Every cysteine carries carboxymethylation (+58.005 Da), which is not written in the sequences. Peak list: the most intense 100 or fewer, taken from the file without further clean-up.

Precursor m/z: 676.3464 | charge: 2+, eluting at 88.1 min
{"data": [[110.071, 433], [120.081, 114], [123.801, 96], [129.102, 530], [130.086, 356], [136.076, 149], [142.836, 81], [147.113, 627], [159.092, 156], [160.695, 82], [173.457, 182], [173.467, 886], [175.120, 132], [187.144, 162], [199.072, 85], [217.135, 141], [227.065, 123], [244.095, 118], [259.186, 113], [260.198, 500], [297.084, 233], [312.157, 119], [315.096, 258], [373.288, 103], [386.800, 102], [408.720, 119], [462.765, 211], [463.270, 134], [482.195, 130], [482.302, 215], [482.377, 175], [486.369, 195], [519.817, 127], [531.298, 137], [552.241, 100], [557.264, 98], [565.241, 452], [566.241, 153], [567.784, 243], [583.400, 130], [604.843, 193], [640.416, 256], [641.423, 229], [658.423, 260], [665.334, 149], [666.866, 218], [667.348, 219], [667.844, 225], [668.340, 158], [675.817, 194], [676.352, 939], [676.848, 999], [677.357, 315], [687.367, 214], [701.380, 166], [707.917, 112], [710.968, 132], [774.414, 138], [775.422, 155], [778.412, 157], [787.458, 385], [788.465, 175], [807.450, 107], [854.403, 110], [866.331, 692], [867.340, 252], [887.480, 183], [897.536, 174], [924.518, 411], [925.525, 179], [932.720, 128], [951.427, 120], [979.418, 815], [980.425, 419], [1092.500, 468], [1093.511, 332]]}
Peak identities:
m/z 147.11: y1
m/z 260.20: y2
m/z 373.29: y3
m/z 486.37: y4
m/z 658.42: y6
m/z 787.46: y7
m/z 924.52: y8
m/z 462.77: y8^2+
m/z 604.84: y11^2+
m/z 315.10: b3
m/z 565.24: b5
m/z 866.33: b8
m/z 979.42: b9
m/z 1092.50: b10
m/z 129.10: y1-H2O
m/z 130.09: y1-NH3
m/z 640.42: y6-H2O
m/z 297.08: b3-H2O
m/z 951.43: a9
m/z 667.35: precursor-H2O^2+
m/z 667.84: precursor-NH3^2+
m/z 676.35: precursor^2+
m/z 110.07: imm. H
m/z 463.27: y8^2+ isotope
m/z 566.24: b5 isotope
m/z 668.34: precursor-NH3^2+ isotope
m/z 676.85: precursor^2+ isotope
m/z 788.47: y7 isotope
m/z 867.34: b8 isotope
m/z 925.53: y8 isotope
m/z 980.43: b9 isotope
m/z 1093.51: b10 isotope
ID: [Formyl]-DGNLHEGDIILK [0.80]

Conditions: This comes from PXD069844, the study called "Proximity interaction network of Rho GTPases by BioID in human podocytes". The sample under study is from Homo sapiens. Peptides were produced with trypsin as the protease. The instrument was Orbitrap Fusion.